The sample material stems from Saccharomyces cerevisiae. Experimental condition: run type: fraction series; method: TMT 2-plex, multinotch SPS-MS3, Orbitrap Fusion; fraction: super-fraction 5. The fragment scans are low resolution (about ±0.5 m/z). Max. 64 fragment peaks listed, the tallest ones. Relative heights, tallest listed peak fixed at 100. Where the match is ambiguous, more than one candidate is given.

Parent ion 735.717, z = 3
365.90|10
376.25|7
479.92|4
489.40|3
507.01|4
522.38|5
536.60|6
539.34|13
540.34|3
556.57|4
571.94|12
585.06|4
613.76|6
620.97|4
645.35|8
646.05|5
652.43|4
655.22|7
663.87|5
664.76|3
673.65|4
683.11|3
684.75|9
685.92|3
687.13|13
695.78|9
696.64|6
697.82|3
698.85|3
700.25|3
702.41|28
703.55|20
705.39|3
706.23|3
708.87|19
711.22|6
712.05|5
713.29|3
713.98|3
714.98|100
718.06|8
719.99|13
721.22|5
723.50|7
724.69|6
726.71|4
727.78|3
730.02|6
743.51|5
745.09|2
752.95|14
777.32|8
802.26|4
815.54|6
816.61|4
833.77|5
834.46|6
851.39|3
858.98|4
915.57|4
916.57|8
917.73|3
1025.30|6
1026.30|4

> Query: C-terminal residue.
Lysine (K)

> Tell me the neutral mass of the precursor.
2204.129 Da. Working: subtract the proton mass 1.00728 from the m/z, then multiply by 3.

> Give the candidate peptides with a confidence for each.
[TMT6plex]-NRDDNNLAM[Oxidation]TIYYK[TMT6plex]
Chance of being right: 99%

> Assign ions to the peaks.
b4²⁺ = 365.90, y1 = 376.25, y2 = 539.34, y2+i = 540.34, b8²⁺ = 571.94, b9²⁺ = 645.35, b10-H2O²⁺ = 687.13, b10²⁺ = 695.78, y3 = 702.41, y4 = 815.54, y4+i = 816.61, y5 = 916.57, y5+i = 917.73

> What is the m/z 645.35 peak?
For m/z 645.35, the assignment is b9²⁺: the first 9 residues (NRDDNNLAM), charge 2+.

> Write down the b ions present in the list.
b4, b8, b9 and b10.

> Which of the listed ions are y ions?
y1, y2, y3, y4 and y5.

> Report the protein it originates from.
Translation initiation factor eIF2B subunit gamma (GCD1, P09032), residues 189 to 202.